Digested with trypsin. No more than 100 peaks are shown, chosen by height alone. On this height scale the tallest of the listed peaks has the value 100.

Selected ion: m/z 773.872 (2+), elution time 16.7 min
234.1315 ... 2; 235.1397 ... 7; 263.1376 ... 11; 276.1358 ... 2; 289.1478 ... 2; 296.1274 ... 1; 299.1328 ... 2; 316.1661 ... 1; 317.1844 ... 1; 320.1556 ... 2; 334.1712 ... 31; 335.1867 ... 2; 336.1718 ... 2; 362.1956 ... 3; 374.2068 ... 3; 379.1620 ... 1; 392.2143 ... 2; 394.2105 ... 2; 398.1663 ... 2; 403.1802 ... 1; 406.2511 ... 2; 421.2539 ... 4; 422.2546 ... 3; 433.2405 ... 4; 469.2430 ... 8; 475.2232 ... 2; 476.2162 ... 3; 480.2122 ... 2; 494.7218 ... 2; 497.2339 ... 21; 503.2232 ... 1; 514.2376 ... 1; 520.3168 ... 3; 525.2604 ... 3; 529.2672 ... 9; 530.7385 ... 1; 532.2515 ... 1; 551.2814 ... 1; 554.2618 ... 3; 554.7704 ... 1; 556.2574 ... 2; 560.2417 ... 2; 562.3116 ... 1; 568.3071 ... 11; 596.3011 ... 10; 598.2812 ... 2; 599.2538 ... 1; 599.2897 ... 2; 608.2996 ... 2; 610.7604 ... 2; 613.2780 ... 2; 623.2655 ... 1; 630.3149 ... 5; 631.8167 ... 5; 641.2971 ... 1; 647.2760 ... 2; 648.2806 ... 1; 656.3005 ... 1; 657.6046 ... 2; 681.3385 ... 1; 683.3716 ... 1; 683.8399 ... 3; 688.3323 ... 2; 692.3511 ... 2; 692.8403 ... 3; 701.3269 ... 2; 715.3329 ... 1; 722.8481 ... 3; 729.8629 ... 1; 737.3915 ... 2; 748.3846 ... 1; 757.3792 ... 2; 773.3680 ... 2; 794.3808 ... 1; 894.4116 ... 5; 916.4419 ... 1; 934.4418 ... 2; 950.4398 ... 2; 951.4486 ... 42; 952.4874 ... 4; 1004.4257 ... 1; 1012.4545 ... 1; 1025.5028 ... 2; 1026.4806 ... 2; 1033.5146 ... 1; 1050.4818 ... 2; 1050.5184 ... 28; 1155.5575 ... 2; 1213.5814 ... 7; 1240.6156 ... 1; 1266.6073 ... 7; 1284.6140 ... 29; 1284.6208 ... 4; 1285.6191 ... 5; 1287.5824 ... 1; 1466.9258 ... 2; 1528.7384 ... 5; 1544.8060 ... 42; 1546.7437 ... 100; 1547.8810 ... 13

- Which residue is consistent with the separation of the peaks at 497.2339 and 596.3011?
  The gap comes to 99.0672. The residue that fits is valine (V), residue mass 99.0684.

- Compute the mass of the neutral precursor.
  With 1.00728 as the proton mass, (m/z − 1.00728) × 2 = 1545.729 Da.

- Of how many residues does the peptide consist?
  Residues: 14.

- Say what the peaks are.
  y3	335.1867
y4	392.2143
y5	529.2672
y6	630.3149
y8	894.4116
y9	951.4486
y10	1050.5184
y11	1213.5814
y12	1284.6208
y13^2+	692.3511
b2	263.1376
b3	334.1712
b4	497.2339
b5	596.3011
b10	1155.5575
y3-H2O	317.1844
y4-H2O	374.2068
y9-NH3	934.4418
y10-NH3	1033.5146
y11-H2O^2+	598.2812
y12-H2O	1266.6073
y13-NH3^2+	683.8399
b3-H2O	316.1661
a2	235.1397
a4	469.2430
a5	568.3071
precursor	1546.7437
internal VAYV	433.2405
internal TYTH	503.2232
y12 isotope	1285.6191

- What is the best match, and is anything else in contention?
  YVAYVGTYTHGTSK
How sure: very strong
Lower-ranked matches: none

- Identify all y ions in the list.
  y3, y4, y5, y6, y8, y9, y10, y11, y12 and y13.

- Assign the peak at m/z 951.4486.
  The identity of the m/z 951.4486 peak is y9: the last 9 residues (GTYTHGTSK), charge 1+.